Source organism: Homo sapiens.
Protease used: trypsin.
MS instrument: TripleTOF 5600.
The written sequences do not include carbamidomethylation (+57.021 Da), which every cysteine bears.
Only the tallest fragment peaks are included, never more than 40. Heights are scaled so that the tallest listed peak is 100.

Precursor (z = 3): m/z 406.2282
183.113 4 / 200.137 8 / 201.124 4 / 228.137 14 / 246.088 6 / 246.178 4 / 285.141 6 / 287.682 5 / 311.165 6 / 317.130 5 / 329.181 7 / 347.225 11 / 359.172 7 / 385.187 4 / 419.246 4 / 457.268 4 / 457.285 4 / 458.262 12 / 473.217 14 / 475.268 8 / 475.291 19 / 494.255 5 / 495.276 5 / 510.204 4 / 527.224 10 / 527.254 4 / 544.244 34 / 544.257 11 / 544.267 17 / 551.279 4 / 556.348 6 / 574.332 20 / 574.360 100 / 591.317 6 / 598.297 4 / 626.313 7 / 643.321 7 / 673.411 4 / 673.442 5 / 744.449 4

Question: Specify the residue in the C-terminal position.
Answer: Lysine (K)

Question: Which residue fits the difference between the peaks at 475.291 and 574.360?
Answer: It works out to 99.069, which fits valine (V) (residue mass 99.068).

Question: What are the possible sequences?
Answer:
1) NLMNAVVQTVK - secure

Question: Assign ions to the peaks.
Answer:
- 183.113: int. TV-H2O
- 200.137: a2
- 201.124: int. TV
- 228.137: b2
- 246.178: y2
- 287.682: y5++
- 317.130: int. MNA
- 329.181: int. VQT
- 347.225: y3
- 359.172: b3
- 457.285: y4-H2O
- 458.262: y4-NH3
- 473.217: b4
- 475.291: y4
- 495.276: y9++
- 527.224: b5-NH3
- 544.257: b5
- 556.348: y5-H2O
- 574.360: y5
- 643.321: b6
- 673.411: y6
- 744.449: y7

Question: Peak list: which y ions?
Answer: y2, y3, y4, y5, y6, y7 and y9.

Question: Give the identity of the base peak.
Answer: The signal at m/z 574.360 is annotated y5: the last 5 residues (VQTVK), charge 1+.

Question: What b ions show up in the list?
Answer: b2, b3, b4, b5 and b6.